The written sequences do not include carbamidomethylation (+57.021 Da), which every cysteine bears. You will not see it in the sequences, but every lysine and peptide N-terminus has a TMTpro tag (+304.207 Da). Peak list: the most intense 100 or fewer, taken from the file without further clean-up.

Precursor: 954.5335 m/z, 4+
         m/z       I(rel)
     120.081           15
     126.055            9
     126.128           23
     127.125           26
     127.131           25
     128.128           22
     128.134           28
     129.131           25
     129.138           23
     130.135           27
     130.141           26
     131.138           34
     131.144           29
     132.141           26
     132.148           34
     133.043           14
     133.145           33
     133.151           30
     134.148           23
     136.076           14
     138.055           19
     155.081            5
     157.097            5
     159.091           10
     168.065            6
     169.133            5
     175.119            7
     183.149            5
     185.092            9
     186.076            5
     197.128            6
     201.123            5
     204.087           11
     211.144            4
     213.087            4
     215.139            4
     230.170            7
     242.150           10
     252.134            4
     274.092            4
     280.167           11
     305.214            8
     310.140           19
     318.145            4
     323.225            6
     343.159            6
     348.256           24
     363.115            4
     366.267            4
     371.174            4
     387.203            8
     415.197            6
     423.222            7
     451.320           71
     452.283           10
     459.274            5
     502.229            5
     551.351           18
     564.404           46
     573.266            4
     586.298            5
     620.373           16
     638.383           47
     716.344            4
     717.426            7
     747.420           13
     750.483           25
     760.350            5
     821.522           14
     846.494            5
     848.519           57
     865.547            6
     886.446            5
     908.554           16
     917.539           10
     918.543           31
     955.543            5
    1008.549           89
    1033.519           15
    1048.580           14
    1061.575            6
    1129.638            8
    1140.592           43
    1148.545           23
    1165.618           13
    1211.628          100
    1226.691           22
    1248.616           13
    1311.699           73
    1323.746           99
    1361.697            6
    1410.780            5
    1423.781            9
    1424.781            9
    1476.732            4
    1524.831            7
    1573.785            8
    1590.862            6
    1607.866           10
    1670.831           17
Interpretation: FVSPLCMAVLTTASIIQLGVSPPGYSAWIK 0.90
Modified residues: only the fixed ones
Molecular formula: C165[13C]14H286N36[15N]4O46S2
Monoisotopic mass: 3814.1062 Da
Explained intensity: 53%
Backbone bonds with an ion: 10 of 29
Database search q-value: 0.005
Source protein: Sodium-dependent neutral amino acid transporter SLC6A17 (Slc6a17, P31662)
Position in protein: 574-603
Protein's organism: Rattus norvegicus
Measured neutral mass: 3814.105 Da
Labelled peaks: 120.081 immonium F, 126.128 reporter ion, 127.125 reporter ion, 127.131 reporter ion, 128.128 reporter ion, 128.134 reporter ion, 129.131 reporter ion, 129.138 reporter ion, 130.135 reporter ion, 130.141 reporter ion, 131.138 reporter ion, 131.144 reporter ion, 132.141 reporter ion, 132.148 reporter ion, 133.043 immonium C(cam), 133.145 reporter ion, 133.151 reporter ion, 134.148 reporter ion, 136.076 immonium Y, 159.091 immonium W, 252.134 int(PPG), 305.214 tag ion, 318.145 int(PGY), 363.115 int(CMA), 371.174 int(PLC), 415.197 int(PPGY), 451.320 y1, 452.283 b1, 502.229 int(PPGYS), 551.351 b2, 564.404 y2, 573.266 int(PPGYSA), 620.373 b3-H2O, 638.383 b3, 717.426 b4-H2O, 750.483 y3, 821.522 y4, 848.519 b5, 908.554 y5, 1008.549 b6

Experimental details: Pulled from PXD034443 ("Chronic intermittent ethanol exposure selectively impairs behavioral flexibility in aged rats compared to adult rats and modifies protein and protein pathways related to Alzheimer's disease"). The specimen is from Rattus norvegicus. Recorded for this sample: material: hippocampus; time: young adult (8 weeks old at start); tmt mix: ethanol gavage and water gavage rats; fraction: 21. Enzyme used for proteolysis: trypsin. Mass spectrometer: Q Exactive HF.